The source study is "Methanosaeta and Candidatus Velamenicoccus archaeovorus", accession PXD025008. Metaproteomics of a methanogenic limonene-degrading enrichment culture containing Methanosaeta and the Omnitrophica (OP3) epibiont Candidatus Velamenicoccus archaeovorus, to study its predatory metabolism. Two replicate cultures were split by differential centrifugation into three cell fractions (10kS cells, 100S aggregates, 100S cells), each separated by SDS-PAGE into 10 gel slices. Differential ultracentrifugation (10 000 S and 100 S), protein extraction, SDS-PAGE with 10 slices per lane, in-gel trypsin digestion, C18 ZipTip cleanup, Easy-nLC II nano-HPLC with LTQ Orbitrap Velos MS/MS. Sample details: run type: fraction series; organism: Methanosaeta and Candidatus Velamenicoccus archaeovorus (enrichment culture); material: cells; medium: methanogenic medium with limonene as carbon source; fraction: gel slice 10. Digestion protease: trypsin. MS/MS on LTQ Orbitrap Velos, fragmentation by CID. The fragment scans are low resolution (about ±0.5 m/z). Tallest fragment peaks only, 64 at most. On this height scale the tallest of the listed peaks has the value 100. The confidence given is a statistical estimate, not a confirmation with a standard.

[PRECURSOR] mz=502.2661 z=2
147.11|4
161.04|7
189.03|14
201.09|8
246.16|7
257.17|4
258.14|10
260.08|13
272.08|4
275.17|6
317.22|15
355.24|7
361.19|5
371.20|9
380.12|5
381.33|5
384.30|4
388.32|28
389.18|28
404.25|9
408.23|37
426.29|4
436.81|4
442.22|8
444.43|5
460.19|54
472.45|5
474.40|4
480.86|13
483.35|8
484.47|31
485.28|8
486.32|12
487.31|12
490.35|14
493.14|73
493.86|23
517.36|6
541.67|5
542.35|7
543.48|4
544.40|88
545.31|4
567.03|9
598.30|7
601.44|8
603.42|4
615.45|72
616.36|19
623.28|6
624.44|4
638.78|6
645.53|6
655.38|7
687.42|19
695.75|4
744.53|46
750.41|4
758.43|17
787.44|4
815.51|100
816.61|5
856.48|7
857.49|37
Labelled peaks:
y1 +K	147.11
y2 +V	246.16
y3 +A	317.22
y4 +A	388.32
y5 +V	487.31
y6 +G	544.40
y7 +A	615.45
y8 +E	744.53
y9 +A	815.51
y9²⁺	408.23
b2 +GM	189.03
b3 +A	260.08
b4 +E	389.18
b5 +A	460.19
b6 +G	517.36
b7 +V	616.36
b8 +A	687.42
b9 +A	758.43
b10 +V	857.49
b4-H2O	371.20
b5-H2O	442.22
b7-H2O	598.30
a2	161.04
a4	361.19
p-H2O²⁺	493.14
y6+i	545.31
y9+i	816.61
Interpretation: GMAEAGVAAVK
Confidence in the match: almost certain, 99%
Chemical formula: C42H74N12O14S | Mass error: +0.8 ppm | Bond coverage: 9 of 10 | Neutral mass: 1002.518 Da | Order not fixed by the main ion series: G1-M2